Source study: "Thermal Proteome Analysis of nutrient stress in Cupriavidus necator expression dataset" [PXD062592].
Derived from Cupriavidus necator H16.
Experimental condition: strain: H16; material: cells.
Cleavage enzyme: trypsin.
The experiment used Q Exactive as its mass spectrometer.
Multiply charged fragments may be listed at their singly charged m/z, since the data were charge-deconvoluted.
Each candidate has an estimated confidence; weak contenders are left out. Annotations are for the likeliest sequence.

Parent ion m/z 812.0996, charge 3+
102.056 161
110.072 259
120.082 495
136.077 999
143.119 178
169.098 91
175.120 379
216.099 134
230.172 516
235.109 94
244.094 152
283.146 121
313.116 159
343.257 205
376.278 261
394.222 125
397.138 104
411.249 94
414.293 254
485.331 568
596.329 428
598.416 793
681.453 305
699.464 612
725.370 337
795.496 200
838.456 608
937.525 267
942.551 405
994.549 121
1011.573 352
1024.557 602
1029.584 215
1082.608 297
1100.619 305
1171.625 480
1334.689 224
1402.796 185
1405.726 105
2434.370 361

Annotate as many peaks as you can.
175.120: y1 +R
411.249: y3 +HV
596.329: y5 +GQ
725.370: y6 +E
838.456: y7 +L
937.525: y8 +V
1024.557: y9 +S
1171.625: y10 +F
1334.689: y11 +Y
1405.726: y12 +A
343.257: b1 +[TMT6plex]-L
414.293: b2 +A
485.331: b3 +A
598.416: b4 +L
699.464: b5 +T
942.551: b7 +NE
1029.584: b8 +S
1100.619: b9 +A
394.222: y3-NH3
681.453: b5-H2O
795.496: b6-H2O
1011.573: b8-H2O
1082.608: b9-H2O
216.099: int. TN
235.109: int. AY
244.094: int. NE
102.056: imm. E
110.072: imm. H
120.082: imm. F
136.077: imm. Y
230.172: whole tag

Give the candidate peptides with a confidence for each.
1. [TMT6plex]-LAALTNESAYFSVLEGQHVR (firm)

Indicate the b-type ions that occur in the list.
b1, b2, b3, b4, b5, b7, b8 and b9.

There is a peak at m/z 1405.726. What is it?
Assignment for m/z 1405.726: y12, i.e. the last 12 residues (AYFSVLEGQHVR), charge 1+.